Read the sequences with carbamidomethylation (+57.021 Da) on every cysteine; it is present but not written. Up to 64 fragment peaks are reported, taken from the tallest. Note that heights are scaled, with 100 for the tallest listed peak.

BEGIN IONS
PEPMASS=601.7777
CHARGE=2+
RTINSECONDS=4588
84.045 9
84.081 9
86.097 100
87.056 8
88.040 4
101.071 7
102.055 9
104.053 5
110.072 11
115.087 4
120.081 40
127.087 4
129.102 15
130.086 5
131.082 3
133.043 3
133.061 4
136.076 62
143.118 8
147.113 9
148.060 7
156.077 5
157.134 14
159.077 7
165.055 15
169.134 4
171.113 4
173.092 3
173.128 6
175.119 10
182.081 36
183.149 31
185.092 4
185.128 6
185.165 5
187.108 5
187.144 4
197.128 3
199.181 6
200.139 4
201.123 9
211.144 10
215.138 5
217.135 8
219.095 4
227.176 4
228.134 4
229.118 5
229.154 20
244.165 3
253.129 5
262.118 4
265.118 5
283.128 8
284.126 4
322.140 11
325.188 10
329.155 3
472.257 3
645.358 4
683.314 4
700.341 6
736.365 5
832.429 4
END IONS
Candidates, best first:
1. PINFNNYGTY (99%)
Mods: none; Share of listed intensity explained: 55%; Cleavages seen: 6 of 9; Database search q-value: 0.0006; Protein match: Uncharacterized protein (GL50803_004239, A8BVK6); Position in protein: 2-11; Cleavage: one end was not made by the enzyme; Residues the ladder does not order: P1-I2, Y7-G8
Fragment matches:
86.097: imm. L/I
87.056: imm. N
120.081: imm. F
131.082: int(GT-CO)
136.076: imm. Y
159.077: int(GT)
182.081: y1
183.149: a2
200.139: int(IN-CO)
211.144: b2
228.134: int(IN)
262.118: int(NF)
265.118: y2-H2O
283.128: y2
322.140: y3-H2O
325.188: b3
472.257: b4
683.314: b6-NH3
700.341: b6

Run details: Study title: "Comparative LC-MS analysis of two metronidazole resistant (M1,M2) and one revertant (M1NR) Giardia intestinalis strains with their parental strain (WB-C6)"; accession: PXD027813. organism=Giardia lamblia ATCC 50803. Trophozoites grown to 80% confluence in TYI-S-33, PBS-washed pellets lysed in octyl glucopyranoside/6 M urea, reduced, alkylated, on-filter trypsin digest; label-free 150 min C18 reversed-phase gradient on Q Exactive Plus Orbitrap. The protease used was trypsin. Acquired on Q Exactive Plus with HCD.